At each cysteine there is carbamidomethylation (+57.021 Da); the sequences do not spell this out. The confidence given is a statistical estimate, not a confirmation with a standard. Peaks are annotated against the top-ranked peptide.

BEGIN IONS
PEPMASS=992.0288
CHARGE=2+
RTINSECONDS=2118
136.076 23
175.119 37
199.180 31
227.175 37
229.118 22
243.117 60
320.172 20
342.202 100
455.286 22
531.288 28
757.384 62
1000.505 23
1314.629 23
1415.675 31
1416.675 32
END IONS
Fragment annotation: 175.119 = y1 +R | 531.288 = y5 | 757.384 = y7 +PE | 1314.629 = y11 | 1415.675 = y12 +T | 227.175 = b2 +LL | 342.202 = b3 +D | 455.286 = b4 +L | 199.180 = a2 | 229.118 = internal LD | 1416.675 = y12 isotope
Proposed sequence: LLDLITWELEPEGALDR (99%)
Modified residues: none | Formula: C90H143N21O29 | Precursor error: +3.5 ppm | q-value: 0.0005 | Protein: Dickkopf-related protein 3 (DKK3, F6WE78) | Residues: 366-382 | Organism: Equus caballus | Measured neutral mass: 1982.043 Da | Order not fixed by the main ion series: W7-E10, P11-E12, G13-D16

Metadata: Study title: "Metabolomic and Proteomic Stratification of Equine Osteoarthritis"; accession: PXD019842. The sample derives from Equus caballus. Synovial fluid treated with hyaluronidase and filtered; native or ProteoMiner-depleted; trypsin (plus Lys-C for depleted) digestion; nanoLC Q Exactive, 60, 90 or 120 min gradients. The sample: material: synovial fluid; extract: ProteoMiner depleted. Proteins were cut into peptides with trypsin. Acquired on Q Exactive.